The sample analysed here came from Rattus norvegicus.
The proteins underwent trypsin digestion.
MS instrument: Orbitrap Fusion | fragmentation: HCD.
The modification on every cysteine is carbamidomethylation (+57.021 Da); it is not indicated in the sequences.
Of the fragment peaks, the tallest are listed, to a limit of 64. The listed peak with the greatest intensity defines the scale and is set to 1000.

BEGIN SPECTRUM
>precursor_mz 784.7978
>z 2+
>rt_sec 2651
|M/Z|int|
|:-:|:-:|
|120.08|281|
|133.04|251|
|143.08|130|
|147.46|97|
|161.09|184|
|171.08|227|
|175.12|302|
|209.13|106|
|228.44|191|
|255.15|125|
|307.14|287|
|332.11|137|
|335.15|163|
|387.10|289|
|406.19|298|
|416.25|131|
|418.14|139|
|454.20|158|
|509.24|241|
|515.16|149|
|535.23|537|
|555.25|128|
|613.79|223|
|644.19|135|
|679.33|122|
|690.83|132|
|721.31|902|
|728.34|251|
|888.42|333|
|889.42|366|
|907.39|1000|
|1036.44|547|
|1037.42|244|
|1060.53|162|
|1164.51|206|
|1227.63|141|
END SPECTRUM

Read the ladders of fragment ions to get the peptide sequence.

Given a precursor m/z of 784.7978 and a charge of 2+, the neutral mass equals 1567.581 Da.

y series, C-terminal residue first, counted from water plus a proton (19.018):
y1 175.12: +156.10 = R
y2 335.15: +160.03 = C(+57.02)
y3 406.19: +71.04 = A
y4 535.23: +129.04 = E
y5 721.31: +186.08 = W
y6 907.39: +186.08 = W
y7 1036.44: +129.05 = E
y8 1164.51: +128.07 = Q
Intact peptide (MH+) less the final y ion: 404.08 = a stretch of undetermined residues

Combined: [gap 404.08]QEWWEACR. These steps give only the mass of each gap.

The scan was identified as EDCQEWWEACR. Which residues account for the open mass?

404.08 = EDC(+57.02) (calculated 404.100)
The peptide's calculated mass is 1567.582 Da.

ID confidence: high
Interpreted peaks: 175.12 y1; 335.15 y2; 406.19 y3; 535.23 y4; 721.31 y5; 907.39 y6; 454.20 y6++; 1036.44 y7; 1164.51 y8; 387.10 b3-H2O; 515.16 b4-H2O; 644.19 b5-H2O; 133.04 Imm-C(cam)